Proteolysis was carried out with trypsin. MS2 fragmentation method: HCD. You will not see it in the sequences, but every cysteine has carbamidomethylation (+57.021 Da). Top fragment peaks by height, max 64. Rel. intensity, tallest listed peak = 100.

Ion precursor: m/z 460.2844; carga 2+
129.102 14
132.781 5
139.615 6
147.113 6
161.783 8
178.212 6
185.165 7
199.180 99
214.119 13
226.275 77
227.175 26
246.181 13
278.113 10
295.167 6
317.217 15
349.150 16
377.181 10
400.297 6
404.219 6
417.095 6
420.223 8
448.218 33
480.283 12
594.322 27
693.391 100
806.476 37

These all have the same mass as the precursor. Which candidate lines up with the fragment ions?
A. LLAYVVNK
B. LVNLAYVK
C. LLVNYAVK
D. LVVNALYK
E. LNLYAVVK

Answer: C
Matched b and y ions by option: 4 for A, 4 for B, 8 for C, 2 for D and 3 for E.

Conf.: firm, 99%
Labelled peaks: 147.113: y1; 246.181: y2; 317.217: y3; 480.283: y4; 594.322: y5; 693.391: y6; 806.476: y7; 227.175: b2; 129.102: y1-H2O; 199.180: a2; 214.119: internal VN; 278.113: internal NY; 349.150: internal NYA; 377.181: internal VNY; 448.218: internal VNYA